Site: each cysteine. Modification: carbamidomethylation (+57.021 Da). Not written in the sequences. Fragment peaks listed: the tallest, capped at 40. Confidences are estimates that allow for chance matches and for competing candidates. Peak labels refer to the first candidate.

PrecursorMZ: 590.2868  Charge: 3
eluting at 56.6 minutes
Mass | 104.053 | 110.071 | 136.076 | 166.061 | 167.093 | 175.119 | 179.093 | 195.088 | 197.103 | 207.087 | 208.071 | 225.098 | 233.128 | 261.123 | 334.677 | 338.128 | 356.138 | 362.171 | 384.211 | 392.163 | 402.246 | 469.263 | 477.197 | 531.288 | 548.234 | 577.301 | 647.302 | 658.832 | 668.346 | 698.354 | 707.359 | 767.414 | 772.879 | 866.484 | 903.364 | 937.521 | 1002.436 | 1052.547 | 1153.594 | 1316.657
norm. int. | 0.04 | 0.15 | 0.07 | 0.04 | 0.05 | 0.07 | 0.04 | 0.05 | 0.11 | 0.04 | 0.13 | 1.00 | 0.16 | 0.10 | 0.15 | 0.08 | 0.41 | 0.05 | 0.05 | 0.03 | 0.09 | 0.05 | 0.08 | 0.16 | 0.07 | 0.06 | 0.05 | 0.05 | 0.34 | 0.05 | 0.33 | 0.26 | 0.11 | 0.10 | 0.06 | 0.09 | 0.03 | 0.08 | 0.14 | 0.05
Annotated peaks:
  175.119 y1
  402.246 y3
  531.288 y4
  668.346 y5
  334.677 y5++
  767.414 y6
  384.211 y6++
  866.484 y7
  937.521 y8
  469.263 y8++
  1052.547 y9
  1153.594 y10
  577.301 y10++
  1316.657 y11
  658.832 y11++
  707.359 y12++
  772.879 y13++
  225.098 b2
  356.138 b3
  903.364 b8
  1002.436 b9
  698.354 y12-H2O++
  207.087 b2-H2O
  338.128 b3-H2O
  197.103 a2
  233.128 int. PY-CO
  261.123 int. PY
  362.171 int. PYT
  392.163 int. MPY
  477.197 int. PYTD
  548.234 int. PYTDA
  647.302 int. PYTDAV
  104.053 M immonium
  110.071 H immonium
  136.076 Y immonium
Peptide: SHMPYTDAVVHEVQR (99%)
Chemical formula: C76H117N23O24S | Theoretical neutral mass: 1767.8363 Da | Error: +1.3 ppm | Intensity explained: 94% | Cleavages seen: 12 of 14 | Neutral mass: 1767.839 Da | Residues whose order the peaks leave open: S1-H2, V13-Q14

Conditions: Sample organism: Homo sapiens. Experimental condition: method: Q Exactive, LC-MS/MS. Digested with trypsin. The peptide ions were fragmented by HCD.